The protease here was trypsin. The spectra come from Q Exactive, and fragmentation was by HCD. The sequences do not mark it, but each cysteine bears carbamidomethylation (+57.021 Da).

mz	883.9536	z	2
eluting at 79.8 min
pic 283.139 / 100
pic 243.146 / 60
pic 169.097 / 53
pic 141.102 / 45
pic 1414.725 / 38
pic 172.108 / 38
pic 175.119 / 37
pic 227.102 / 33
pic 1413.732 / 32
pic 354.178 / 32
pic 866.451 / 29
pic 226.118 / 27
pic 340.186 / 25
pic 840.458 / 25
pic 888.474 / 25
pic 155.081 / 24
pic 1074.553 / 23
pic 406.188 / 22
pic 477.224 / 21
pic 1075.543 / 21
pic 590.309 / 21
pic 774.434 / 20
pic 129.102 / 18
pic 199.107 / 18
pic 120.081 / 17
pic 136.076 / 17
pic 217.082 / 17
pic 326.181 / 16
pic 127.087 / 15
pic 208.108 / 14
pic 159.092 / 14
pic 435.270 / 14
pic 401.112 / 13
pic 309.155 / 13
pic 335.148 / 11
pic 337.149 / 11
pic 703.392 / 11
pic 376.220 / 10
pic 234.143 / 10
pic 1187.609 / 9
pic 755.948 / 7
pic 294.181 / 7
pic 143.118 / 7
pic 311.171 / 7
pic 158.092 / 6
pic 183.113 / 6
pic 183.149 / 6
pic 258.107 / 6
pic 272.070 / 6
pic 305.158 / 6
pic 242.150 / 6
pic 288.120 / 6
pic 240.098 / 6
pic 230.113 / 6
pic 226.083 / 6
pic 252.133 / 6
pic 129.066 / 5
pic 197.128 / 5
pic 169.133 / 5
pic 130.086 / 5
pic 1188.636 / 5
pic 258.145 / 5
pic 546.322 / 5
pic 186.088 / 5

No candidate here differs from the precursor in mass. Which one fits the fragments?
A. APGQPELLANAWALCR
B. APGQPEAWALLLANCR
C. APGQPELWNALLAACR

Best fit: C

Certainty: almost certain
Fragment matches: 127.087 [internal PG-CO]; 141.102 [a2]; 155.081 [internal PG]; 158.092 [y1-NH3]; 159.092 [immonium W]; 169.097 [b2]; 175.119 [y1]; 186.088 [internal GQ]; 199.107 [internal PE-CO]; 208.108 [b3-H2O]; 226.118 [b3]; 227.102 [internal PE]; 283.139 [internal PGQ]; 326.181 [a4]; 335.148 [y2]; 337.149 [b4-NH3]; 340.186 [internal PEL]; 354.178 [b4]; 406.188 [y3]; 477.224 [y4]; 590.309 [y5]; 703.392 [y6]; 774.434 [y7]; 888.474 [y8]; 1074.553 [y9]; 1413.732 [y12]; 1414.725 [y12 isotope]